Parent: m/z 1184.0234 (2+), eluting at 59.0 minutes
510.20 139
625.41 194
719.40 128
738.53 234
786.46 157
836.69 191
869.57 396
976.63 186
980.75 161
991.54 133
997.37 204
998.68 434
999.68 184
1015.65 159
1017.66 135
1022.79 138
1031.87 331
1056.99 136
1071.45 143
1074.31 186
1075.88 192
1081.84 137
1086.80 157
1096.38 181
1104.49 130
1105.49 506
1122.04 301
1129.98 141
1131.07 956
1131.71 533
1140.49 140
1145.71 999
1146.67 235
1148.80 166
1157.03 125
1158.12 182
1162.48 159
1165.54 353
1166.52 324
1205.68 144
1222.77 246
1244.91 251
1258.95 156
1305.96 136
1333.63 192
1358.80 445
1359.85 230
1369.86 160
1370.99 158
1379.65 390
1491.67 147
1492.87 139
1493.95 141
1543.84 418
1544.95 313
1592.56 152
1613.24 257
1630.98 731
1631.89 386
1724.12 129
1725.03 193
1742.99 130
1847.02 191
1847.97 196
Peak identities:
y5 625.41
y6 +L 738.53
y7 +M 869.57
y8 +E 998.68
y9 +F 1145.71
y11 +NV 1358.80
y13 +GQ 1543.84
y14 +S 1630.98
y16 +SE 1847.02
y19^2 +GGT 1031.87
y20^2 +F 1105.49
b13 1222.77
b14 +F 1369.86
b17 +EML 1742.99
y19-H2O^2 1022.79
y21-H2O^2 1131.71
b8-H2O 719.40
b11-H2O 991.54
b13-NH3 1205.68
y8 isotope 999.68
y9 isotope 1146.67
y11 isotope 1359.85
b14 isotope 1370.99
y13 isotope 1544.95
y14 isotope 1631.89
y16 isotope 1847.97
Candidates, best first:
#1 SAFGGTSESGQNVFEMLDSFEK - 99%
Chemical formula: C102H151N25O38S; Share of listed intensity explained: 51%; Source protein: Flagellar hook-associated protein 3 (flgL, P96501); Residues the ladder does not order: S1-A2, G4-T6, S7-E8, G10-Q11, N12-V13, D18-K22

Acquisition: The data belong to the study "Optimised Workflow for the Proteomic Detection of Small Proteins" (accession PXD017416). The biological source of the sample is Bacillus subtilis subsp. subtilis str. 168. Experimental condition: strain: 168 trp+; material: cells (intracellular proteins); extract: Lys-C digest; method: LTQ Orbitrap Elite, CID. MS/MS fragmentation: CID. Expect fragment mass errors of up to 0.5 m/z.